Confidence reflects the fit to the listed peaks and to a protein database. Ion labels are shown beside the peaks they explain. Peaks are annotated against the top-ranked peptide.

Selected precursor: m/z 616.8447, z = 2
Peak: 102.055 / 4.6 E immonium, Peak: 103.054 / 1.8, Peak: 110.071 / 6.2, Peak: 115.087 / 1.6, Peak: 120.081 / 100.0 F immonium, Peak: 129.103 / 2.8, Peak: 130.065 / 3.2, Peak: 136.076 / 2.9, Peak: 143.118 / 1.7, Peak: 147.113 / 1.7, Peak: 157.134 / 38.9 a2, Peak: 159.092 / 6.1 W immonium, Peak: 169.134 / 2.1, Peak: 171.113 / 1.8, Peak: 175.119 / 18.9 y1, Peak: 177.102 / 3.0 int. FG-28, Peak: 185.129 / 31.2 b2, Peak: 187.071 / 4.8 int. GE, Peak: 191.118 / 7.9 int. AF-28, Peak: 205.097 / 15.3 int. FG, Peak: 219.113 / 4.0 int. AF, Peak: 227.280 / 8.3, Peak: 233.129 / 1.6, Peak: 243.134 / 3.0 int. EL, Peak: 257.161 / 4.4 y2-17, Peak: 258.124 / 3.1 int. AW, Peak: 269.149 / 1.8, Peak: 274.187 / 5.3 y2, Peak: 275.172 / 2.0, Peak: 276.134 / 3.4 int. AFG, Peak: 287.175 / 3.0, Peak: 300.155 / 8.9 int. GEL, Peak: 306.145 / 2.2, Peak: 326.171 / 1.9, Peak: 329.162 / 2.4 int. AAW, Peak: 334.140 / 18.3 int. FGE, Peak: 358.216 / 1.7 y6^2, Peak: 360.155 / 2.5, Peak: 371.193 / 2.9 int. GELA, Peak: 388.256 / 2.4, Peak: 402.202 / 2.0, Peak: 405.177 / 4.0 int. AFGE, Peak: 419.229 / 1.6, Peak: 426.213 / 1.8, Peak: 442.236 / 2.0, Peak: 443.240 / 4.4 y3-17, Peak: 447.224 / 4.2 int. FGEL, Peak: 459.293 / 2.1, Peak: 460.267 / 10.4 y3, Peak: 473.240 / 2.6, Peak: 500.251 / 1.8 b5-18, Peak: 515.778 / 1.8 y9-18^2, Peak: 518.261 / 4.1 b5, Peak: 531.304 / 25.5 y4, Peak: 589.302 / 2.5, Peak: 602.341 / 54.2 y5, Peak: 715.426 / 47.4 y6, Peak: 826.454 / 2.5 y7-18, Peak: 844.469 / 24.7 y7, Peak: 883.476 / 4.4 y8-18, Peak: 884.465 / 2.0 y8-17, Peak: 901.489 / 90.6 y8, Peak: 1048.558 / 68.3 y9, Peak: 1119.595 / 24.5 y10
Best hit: LAFGELAAWVR
How sure: confident
Competing matches: -
Elemental formula: C59H89N15O14; Calculated mass: 1231.6713 Da; Precursor mass error: +2.8 ppm; Share of listed intensity explained: 91%; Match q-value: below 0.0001; Neutral mass: 1231.675 Da; Order not fixed by the main ion series: none

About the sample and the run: Protein cleavage by trypsin. For these spectra the fragmentation method was HCD.